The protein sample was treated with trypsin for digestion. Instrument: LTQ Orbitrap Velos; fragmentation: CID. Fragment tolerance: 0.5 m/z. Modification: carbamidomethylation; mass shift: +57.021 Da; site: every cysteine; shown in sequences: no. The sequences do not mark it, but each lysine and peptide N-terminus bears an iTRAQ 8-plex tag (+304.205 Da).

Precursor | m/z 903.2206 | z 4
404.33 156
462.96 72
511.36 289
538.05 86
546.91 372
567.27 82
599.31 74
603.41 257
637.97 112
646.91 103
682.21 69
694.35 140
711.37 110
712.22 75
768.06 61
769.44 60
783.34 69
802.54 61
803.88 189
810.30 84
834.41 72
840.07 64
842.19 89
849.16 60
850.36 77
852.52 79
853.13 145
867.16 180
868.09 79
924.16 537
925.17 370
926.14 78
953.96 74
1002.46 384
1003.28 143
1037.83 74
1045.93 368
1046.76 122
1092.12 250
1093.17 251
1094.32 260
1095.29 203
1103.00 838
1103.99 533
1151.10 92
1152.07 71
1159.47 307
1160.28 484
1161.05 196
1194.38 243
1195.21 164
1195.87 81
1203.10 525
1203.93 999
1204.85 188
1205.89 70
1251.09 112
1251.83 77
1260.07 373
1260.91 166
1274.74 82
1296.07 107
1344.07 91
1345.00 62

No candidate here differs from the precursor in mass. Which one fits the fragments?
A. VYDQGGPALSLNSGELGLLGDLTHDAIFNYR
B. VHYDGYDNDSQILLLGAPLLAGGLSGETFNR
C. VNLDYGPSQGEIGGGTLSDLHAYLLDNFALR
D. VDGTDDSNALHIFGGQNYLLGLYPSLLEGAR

Option A.

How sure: almost certain, 99%
Annotated peaks: 567.27 = b2, 682.21 = b3, 711.37 = y12^2+, 783.34 = y6, 803.88 = b13^2+, 810.30 = b4, 840.07 = y23^3+, 849.16 = b5-H2O, 853.13 = y15^2+, 867.16 = b5, 868.09 = b5 iso1, 924.16 = b6, 925.17 = b6 iso1, 1002.46 = y18^2+, 1045.93 = y19^2+, 1103.00 = y20^2+, 1159.47 = y21^2+, 1203.10 = y22^2+, 1260.07 = y23^2+, 1344.07 = y25^2+